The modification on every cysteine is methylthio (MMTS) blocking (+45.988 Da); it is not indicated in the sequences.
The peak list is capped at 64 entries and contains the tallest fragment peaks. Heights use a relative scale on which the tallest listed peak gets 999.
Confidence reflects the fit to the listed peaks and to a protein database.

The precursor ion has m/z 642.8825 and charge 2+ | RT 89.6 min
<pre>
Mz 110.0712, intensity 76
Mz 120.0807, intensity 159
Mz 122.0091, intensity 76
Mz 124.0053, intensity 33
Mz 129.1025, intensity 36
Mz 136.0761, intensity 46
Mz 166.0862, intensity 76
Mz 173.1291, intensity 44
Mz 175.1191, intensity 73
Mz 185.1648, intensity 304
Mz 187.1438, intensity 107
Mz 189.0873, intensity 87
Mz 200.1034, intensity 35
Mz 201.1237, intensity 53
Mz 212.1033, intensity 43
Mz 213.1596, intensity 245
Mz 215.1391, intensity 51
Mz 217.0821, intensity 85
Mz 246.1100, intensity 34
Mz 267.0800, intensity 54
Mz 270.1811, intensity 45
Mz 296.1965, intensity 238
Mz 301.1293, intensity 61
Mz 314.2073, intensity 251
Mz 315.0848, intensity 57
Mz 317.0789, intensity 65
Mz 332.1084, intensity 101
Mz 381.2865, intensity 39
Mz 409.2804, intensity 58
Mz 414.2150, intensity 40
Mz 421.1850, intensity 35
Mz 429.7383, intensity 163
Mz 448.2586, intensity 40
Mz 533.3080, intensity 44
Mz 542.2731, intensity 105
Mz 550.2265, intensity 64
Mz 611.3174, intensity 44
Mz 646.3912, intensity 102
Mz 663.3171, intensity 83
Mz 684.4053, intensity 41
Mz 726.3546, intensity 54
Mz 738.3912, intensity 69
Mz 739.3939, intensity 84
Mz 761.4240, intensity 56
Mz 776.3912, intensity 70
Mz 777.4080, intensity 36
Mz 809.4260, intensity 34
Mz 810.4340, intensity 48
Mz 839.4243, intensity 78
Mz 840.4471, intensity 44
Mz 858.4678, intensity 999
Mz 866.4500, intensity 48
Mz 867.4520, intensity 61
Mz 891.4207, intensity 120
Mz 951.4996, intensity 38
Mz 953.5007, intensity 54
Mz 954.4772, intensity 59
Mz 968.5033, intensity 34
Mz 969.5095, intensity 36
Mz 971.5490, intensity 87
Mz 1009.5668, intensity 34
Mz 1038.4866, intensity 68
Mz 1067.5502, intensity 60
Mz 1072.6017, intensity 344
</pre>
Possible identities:
1. LVTLPDITSVAR (prob. 99%)
Chemical formula: C57H101N15O18 | Calculated monoisotopic mass: 1283.7449 Da | Explained intensity: 55% | Backbone bonds with an ion: 7 of 11 | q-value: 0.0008 | Protein match: Serine dehydratase-like (Sdsl, A0A6N3IN21)
Annotated peaks: y1 = 175.1191; y5 = 533.3080; y6 = 646.3912; y7 = 761.4240; y8 = 858.4678; y8²⁺ = 429.7383; y9 = 971.5490; y10 = 1072.6017; b2 = 213.1596; b3 = 314.2073; b3-H2O = 296.1965; b4-H2O = 409.2804; a2 = 185.1648; internal VT-CO = 173.1291; internal TL-CO = 187.1438; internal TS = 189.0873; internal VT = 201.1237; internal TL = 215.1391

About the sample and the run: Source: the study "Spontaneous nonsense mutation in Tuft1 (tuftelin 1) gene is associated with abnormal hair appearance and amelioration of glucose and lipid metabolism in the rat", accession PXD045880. Sampled organism(s): Rattus norvegicus. Recorded for this sample: strain: BXH6 recombinant inbred; material: liver; genotype: Tuft1 nonsense mutant. Peptides were produced with trypsin as the protease. Data were collected with HCD fragmentation on Orbitrap Exploris 480.